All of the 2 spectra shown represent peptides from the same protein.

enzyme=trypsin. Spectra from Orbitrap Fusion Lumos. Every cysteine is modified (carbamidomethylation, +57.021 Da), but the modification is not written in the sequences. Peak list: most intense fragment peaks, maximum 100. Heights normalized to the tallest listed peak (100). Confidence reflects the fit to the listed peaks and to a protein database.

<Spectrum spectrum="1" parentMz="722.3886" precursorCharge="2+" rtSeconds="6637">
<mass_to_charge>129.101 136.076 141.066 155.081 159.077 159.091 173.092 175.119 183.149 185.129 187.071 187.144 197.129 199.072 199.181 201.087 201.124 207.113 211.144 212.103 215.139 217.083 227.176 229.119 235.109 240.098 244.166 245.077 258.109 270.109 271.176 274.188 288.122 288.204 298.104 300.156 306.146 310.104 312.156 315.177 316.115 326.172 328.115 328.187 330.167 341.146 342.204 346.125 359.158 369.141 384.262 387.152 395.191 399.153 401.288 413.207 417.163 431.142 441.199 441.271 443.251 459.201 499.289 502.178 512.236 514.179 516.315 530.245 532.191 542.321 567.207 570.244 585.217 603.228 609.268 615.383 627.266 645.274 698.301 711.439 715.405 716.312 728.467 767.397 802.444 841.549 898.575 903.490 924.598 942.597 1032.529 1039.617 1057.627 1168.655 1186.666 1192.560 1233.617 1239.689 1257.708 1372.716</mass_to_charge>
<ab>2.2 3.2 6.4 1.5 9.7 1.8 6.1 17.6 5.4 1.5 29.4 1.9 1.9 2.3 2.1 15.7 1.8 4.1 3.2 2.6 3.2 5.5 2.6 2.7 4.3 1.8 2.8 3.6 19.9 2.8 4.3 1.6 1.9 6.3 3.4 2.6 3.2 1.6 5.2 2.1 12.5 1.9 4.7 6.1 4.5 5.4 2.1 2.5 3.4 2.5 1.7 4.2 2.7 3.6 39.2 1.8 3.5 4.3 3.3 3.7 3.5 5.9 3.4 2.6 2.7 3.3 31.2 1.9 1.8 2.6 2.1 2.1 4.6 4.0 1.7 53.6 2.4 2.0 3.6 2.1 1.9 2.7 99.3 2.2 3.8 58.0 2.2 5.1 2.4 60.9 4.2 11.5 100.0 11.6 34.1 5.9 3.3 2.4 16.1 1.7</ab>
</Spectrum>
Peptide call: ADAEDTLLVDLLR (almost certain, 99%)
Fragment matches:
175.119: y1
288.204: y2
401.288: y3
516.315: y4
615.383: y5
728.467: y6
841.549: y7
942.597: y8
1057.627: y9
1186.666: y10
1257.708: y11
187.071: b2
258.109: b3
387.152: b4
502.178: b5
603.228: b6
716.312: b7
271.176: y2-NH3
384.262: y3-NH3
499.289: y4-NH3
711.439: y6-NH3
924.598: y8-H2O
1039.617: y9-H2O
1168.655: y10-H2O
1239.689: y11-H2O
240.098: b3-H2O
369.141: b4-H2O
585.217: b6-H2O
698.301: b7-H2O
159.077: a2
359.158: a4
173.092: internal AE-CO
187.144: internal TL-CO
197.129: internal TL-H2O
199.072: internal DT-H2O
199.181: internal LL-CO
201.087: internal AE
201.124: internal DL-CO
215.139: internal TL
217.083: internal DT
227.176: internal LL
229.119: internal DL
245.077: internal ED
298.104: internal DAE-H2O
312.156: internal DTL-H2O
316.115: internal DAE
328.115: internal EDT-H2O
328.187: internal LVD
330.167: internal DTL
342.204: internal DLL
346.125: internal EDT
417.163: internal AEDT
431.142: internal DAED
441.271: internal LLVD
443.251: internal DTLL

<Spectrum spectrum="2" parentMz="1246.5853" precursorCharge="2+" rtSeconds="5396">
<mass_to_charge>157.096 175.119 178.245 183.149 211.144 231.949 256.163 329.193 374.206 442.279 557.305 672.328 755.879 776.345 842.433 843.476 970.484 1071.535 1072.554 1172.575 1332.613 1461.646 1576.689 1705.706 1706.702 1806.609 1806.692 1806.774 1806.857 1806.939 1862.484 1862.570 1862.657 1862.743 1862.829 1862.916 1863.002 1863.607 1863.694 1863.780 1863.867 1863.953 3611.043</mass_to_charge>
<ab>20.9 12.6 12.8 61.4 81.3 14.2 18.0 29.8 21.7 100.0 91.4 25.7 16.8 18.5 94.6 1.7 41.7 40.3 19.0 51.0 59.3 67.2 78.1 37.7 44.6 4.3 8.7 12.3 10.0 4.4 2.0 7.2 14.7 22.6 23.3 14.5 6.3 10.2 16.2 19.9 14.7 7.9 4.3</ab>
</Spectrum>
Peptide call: GVVPLYGTEDECTTQGLDDLGPR (almost certain, 99%)
Fragment matches:
175.119: y1
329.193: y3
442.279: y4
557.305: y5
672.328: y6
842.433: y8
970.484: y9
1071.535: y10
1172.575: y11
1332.613: y12
1461.646: y13
1576.689: y14
1705.706: y15
1806.774: y16
1863.780: y17
157.096: b2
256.163: b3
183.149: internal PL-CO
211.144: internal PL
374.206: internal PLY
1706.702: y15 13C

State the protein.
Fructose-bisphosphate aldolase (g.28722, A0A1B6FL84, Cuerna arida).

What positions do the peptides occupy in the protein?
ADAEDTLLVDLLR (88-100), GVVPLYGTEDECTTQGLDDLGPR (113-135).

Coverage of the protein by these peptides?
They account for 36 of the protein's 366 residues (10%).